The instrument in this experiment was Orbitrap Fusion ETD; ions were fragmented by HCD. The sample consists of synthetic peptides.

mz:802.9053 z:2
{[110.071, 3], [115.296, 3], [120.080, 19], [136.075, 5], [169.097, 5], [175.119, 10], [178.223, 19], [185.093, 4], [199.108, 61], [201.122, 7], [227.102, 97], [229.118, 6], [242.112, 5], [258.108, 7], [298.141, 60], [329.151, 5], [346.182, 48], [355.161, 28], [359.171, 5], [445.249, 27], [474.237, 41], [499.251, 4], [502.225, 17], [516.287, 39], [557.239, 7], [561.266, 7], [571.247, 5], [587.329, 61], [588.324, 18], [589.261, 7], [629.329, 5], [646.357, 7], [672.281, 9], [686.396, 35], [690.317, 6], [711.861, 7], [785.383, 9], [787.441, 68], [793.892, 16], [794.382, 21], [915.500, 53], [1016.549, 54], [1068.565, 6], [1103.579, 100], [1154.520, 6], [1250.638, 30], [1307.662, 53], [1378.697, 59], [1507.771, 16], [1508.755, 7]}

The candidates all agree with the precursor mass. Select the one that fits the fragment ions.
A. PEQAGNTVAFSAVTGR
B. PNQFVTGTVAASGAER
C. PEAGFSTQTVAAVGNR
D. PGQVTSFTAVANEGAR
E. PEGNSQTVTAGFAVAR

The answer is C. In terms of matched b and y ions, the counts are 6 for A, 2 for B, 20 for C, 2 for D and 4 for E.

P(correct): 99%
Ions assigned:
| m/z | ion |
|---|---|
| 175.119 | y1 |
| 346.182 | y3 |
| 445.249 | y4 |
| 516.287 | y5 |
| 587.329 | y6 |
| 686.396 | y7 |
| 787.441 | y8 |
| 915.500 | y9 |
| 1016.549 | y10 |
| 1103.579 | y11 |
| 1250.638 | y12 |
| 1307.662 | y13 |
| 1378.697 | y14 |
| 1507.771 | y15 |
| 227.102 | b2 |
| 298.141 | b3 |
| 355.161 | b4 |
| 502.225 | b5 |
| 589.261 | b6 |
| 690.317 | b7 |
| 329.151 | y3-NH3 |
| 499.251 | y5-NH3 |
| 571.247 | b6-H2O |
| 199.108 | a2 |
| 474.237 | a5 |
| 561.266 | a6 |
| 793.892 | precursor-H2O 2+ |
| 794.382 | precursor-NH3 2+ |
| 201.122 | internal-TV |
| 258.108 | internal-EAG |
| 120.080 | Imm-F |
| 588.324 | y6 isotope |
| 1508.755 | y15 isotope |